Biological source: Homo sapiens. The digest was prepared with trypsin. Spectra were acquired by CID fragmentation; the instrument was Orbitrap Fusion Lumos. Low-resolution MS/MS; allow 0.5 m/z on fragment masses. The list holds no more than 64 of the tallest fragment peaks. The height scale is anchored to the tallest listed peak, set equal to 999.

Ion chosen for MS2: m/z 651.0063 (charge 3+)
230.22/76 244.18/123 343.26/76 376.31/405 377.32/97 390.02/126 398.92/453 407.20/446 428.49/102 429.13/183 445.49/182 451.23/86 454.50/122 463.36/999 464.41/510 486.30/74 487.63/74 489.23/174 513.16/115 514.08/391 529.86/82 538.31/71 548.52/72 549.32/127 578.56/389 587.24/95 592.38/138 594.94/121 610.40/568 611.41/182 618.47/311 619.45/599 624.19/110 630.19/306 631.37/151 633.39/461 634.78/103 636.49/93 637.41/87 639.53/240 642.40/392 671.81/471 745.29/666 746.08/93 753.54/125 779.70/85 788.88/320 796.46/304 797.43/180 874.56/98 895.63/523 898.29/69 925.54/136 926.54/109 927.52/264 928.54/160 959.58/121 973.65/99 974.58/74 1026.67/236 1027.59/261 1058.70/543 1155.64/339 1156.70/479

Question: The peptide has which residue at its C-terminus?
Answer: Residue: lysine (K).

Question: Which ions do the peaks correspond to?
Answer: [(376.31, "y1"), (463.36, "y2"), (610.40, "y3"), (796.46, "y4"), (398.92, "y4++"), (925.54, "y5"), (548.52, "y7++"), (927.52, "b6"), (1026.67, "b7"), (514.08, "b7++"), (1155.64, "b8"), (578.56, "b8++"), (671.81, "b9++"), (745.29, "b10++"), (592.38, "y3-H2O"), (377.32, "y1 M+1"), (611.41, "y3 M+1"), (797.43, "y4 M+1"), (928.54, "b6 M+1")]

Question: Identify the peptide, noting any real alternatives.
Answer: (+229.16)-WDVPEAVEWM(+15.99)SK(+229.16)
Confidence: very strong